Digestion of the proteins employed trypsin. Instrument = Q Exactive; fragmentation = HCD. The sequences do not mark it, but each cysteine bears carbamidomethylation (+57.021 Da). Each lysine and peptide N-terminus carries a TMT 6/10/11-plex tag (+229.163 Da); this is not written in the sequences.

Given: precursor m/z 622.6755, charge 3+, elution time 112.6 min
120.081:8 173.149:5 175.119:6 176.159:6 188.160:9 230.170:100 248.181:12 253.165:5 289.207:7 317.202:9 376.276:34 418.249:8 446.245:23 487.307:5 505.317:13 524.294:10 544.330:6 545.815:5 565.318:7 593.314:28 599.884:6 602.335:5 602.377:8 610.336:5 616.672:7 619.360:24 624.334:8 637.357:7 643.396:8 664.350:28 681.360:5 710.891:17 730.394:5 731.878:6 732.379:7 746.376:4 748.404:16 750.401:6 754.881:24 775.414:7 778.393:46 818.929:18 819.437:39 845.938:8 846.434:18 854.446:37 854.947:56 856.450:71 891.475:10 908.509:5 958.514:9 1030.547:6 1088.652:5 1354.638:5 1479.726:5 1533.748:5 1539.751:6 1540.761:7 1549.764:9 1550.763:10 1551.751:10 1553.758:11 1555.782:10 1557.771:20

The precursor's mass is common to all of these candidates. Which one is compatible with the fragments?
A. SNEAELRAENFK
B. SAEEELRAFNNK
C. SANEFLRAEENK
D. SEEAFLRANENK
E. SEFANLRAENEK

E, peptide SEFANLRAENEK.

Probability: 99%
Peak identities: 376.28 [y1+ +K] | 505.32 [y2+ +E] | 253.17 [y2++] | 619.36 [y3+ +N] | 748.40 [y4+ +E] | 819.44 [y5+ +A] | 637.36 [y9++] | 710.89 [y10++ +F] | 775.41 [y11++ +E] | 317.20 [b1+ +S] | 446.25 [b2+ +E] | 593.31 [b3+ +F] | 664.35 [b4+ +A] | 778.39 [b5+ +N] | 891.48 [b6+ +L] | 524.29 [b7++ +R] | 624.33 [b9++ +AE] | 681.36 [b10++ +N] | 487.31 [y2-H2O+] | 602.34 [y3-NH3+] | 730.39 [y4-H2O+] | 958.51 [y6-NH3+] | 1030.55 [b7-NH3+] | 289.21 [a1+] | 418.25 [a2+] | 565.32 [a3+] | 750.40 [a5+] | 616.67 [p-H2O+++] | 120.08 [F immonium] | 230.17 [whole tag]